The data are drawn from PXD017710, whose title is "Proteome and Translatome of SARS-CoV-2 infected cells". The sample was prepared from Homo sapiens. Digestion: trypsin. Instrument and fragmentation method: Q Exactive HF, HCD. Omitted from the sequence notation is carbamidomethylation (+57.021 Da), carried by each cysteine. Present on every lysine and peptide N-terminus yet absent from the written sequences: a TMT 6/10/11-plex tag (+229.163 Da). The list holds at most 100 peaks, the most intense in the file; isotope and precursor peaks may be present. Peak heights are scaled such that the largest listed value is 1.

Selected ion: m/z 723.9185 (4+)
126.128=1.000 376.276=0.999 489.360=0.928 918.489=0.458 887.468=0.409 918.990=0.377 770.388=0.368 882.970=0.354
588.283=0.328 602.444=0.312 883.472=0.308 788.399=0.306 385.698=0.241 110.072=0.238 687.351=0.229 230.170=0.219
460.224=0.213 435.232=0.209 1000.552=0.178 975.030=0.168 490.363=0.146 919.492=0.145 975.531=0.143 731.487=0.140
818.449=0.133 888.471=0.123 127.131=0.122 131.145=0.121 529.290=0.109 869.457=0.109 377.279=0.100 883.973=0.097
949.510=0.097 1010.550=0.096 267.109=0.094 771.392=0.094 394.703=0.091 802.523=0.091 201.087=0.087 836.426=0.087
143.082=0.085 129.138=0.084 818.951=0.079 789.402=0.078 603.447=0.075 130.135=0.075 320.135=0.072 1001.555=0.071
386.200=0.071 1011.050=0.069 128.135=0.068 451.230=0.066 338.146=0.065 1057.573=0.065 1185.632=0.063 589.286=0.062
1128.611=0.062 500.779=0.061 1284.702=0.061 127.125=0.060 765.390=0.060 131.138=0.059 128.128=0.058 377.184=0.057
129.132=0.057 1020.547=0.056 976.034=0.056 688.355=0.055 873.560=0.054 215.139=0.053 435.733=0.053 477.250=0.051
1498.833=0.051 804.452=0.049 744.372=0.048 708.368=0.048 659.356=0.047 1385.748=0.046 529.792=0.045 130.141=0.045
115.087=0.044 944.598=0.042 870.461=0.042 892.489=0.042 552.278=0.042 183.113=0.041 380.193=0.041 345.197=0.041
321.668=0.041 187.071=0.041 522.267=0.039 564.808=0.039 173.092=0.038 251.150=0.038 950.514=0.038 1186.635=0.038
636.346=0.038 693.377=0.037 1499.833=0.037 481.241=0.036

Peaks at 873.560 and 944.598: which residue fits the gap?
Difference 71.038, in line with alanine (A) (residue mass 71.037).

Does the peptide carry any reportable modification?
Nope.

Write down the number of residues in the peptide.
24 amino acid residues.

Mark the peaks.
376.276 y1 +K | 489.360 y2 +L | 602.444 y3 +L | 731.487 y4 +E | 802.523 y5 +A | 873.560 y6 +A | 944.598 y7 +A | 345.197 b1 +D | 460.224 b2 +D | 588.283 b3 +Q | 687.351 b4 +V | 788.399 b5 +T | 887.468 b6 +V | 1000.552 b7 +I | 1057.573 b8 +G | 1128.611 b9 +A | 1185.632 b10 +G | 1284.702 b11 +V | 1385.748 b12 +T | 1498.833 b13 +L | 818.449 b14^2 +H | 882.970 b15^2 +E | 918.489 b16^2 +A | 975.030 b17^2 +L | 1010.550 b18^2 +A | 770.388 b5-H2O | 869.457 b6-H2O | 659.356 a4 | 115.087 int(AA-CO) | 143.082 int(AA) | 173.092 int(EA-CO) | 201.087 int(EA) | 215.139 int(TL) | 251.150 int(LH) | 267.109 int(HE) | 320.135 int(HEA-H2O) | 338.146 int(HEA) | 380.193 int(LHE) | 451.230 int(LHEA) | 481.241 int(TLHE) | 110.072 H immonium | 230.170 whole tag | 126.128 tag reporter | 127.125 tag reporter | 127.131 tag reporter | 128.128 tag reporter | 128.135 tag reporter | 129.132 tag reporter | 129.138 tag reporter | 130.135 tag reporter | 130.141 tag reporter | 131.138 tag reporter | 131.145 tag reporter | 377.279 y1 isotope | 490.363 y2 isotope | 589.286 b3 isotope | 603.447 y3 isotope | 688.355 b4 isotope | 771.392 b5-H2O isotope | 789.402 b5 isotope | 818.951 b14^2 isotope | 870.461 b6-H2O isotope | 883.472 b15^2 isotope | 883.973 b15^2 2nd isotope | 888.471 b6 isotope | 918.990 b16^2 isotope | 919.492 b16^2 2nd isotope | 975.531 b17^2 isotope | 976.034 b17^2 2nd isotope | 1001.555 b7 isotope | 1011.050 b18^2 isotope | 1186.635 b10 isotope | 1499.833 b13 isotope

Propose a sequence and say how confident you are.
DDQVTVIGAGVTLHEALAAAELLK
Conf.: 0.99

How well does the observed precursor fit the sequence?
The error is +2.6 ppm, given a calculated m/z of 723.9166.

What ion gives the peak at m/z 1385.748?
The ion b12 accounts for m/z 1385.748: the first 12 residues (DDQVTVIGAGVT), charge 1+.

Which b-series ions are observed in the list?
b1, b2, b3, b4, b5, b6, b7, b8, b9, b10, b11, b12, b13, b14, b15, b16, b17 and b18.

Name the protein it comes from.
Transketolase (TKT, P29401), residues 500 to 523.